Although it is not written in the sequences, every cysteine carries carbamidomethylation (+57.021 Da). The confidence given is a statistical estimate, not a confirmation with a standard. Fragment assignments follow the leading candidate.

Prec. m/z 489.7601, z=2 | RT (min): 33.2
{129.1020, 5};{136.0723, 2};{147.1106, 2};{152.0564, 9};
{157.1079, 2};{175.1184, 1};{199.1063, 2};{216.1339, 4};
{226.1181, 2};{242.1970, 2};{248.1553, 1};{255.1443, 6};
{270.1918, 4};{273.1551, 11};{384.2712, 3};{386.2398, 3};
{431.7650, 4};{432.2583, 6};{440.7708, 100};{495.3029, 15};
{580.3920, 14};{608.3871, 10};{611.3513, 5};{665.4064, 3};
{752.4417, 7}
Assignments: 147.1106: y1+; 270.1918: b2+; 495.3029: b4+; 248.1553: b4++; 608.3871: b5+; 665.4064: b6+; 129.1020: y1-H2O+; 216.1339: y2-H3PO4+; 273.1551: y3-H3PO4+; 386.2398: y4-H3PO4+; 611.3513: y6-H3PO4+; 242.1970: a2+; 580.3920: a5+; 440.7708: parent-H3PO4++; 226.1181: int PQ
Possible identities:
* RLPQIGS[+79.9663]K, probability 99%
PTMs: phosphorylation on S7
Formula: C39H72N13O14P
Theoretical neutral mass: 977.5059 Da
Mass error: -0.3 ppm
Explained intensity: 82%
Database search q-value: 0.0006

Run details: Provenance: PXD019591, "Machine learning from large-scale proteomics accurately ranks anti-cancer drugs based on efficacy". The sample was obtained from Homo sapiens. Sample conditions: material: cancer cell line. Protein digestion was performed with trypsin. The mass spectrometer was Q Exactive Plus.